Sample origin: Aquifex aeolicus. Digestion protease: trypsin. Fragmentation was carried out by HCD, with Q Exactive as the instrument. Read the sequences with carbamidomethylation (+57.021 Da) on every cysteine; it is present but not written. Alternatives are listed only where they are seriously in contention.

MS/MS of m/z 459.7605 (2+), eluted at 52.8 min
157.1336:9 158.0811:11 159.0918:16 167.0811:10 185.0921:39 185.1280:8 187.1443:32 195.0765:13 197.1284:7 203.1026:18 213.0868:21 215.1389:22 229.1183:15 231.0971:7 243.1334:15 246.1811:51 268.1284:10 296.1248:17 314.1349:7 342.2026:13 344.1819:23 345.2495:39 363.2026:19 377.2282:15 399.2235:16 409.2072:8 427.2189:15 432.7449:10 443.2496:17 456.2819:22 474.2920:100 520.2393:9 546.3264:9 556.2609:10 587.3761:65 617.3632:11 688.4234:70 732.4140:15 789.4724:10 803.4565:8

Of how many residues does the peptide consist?
A total of 8 residues.

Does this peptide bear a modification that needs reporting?
No modification to report.

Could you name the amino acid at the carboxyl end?
Lysine, written K.

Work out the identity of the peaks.
246.1811 (y2 +VK) | 345.2495 (y3 +V) | 474.2920 (y4 +E) | 587.3761 (y5 +L) | 688.4234 (y6 +T) | 789.4724 (y7 +T) | 231.0971 (b2 +ET) | 456.2819 (y4-18) | 213.0868 (b2-18) | 314.1349 (b3-18) | 427.2189 (b4-18) | 556.2609 (b5-18) | 203.1026 (a2) | 187.1443 (internal-TL-28) | 197.1284 (internal-TL-18) | 215.1389 (internal-TL) | 229.1183 (internal-EV) | 243.1334 (internal-LE) | 342.2026 (internal-LEV) | 344.1819 (internal-TLE) | 443.2496 (internal-TLEV)

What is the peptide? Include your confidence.
ETTLEVVK (confident, 99%)

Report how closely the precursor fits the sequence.
Theory gives m/z 459.7608; the error is then -0.6 ppm.

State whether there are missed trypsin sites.
No.

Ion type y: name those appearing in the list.
y2, y3, y4, y5, y6 and y7.

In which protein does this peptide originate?
Chaperonin GroEL (groEL, O67943), residues 184 to 191.